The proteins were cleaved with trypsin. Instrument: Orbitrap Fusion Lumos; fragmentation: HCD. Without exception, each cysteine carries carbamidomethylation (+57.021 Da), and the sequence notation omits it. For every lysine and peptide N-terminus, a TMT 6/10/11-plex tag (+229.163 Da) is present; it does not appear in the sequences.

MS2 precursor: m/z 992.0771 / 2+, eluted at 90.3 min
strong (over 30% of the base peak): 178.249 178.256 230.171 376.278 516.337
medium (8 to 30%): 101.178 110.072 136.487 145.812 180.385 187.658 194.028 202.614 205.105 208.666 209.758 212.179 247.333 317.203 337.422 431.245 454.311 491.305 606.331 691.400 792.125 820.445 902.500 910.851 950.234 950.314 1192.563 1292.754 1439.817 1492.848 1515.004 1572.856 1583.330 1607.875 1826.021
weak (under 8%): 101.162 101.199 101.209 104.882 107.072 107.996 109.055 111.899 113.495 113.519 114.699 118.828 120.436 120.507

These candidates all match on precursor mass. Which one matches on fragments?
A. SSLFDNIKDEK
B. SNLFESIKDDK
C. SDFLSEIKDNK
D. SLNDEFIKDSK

Selected: B, SNLFESIKDDK. Tally of matched b and y ions: 3 for A, 11 for B, 3 for C and 4 for D.

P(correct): 99%
Peak assignments: 230.171 [intact tag] | 317.203 [b1] | 376.278 [y1] | 431.245 [b2] | 491.305 [y2] | 516.337 [a3] | 606.331 [y3] | 691.400 [b4] | 820.445 [b5] | 1292.754 [y7] | 1439.817 [y8] | 1492.848 [b9] | 1607.875 [b10]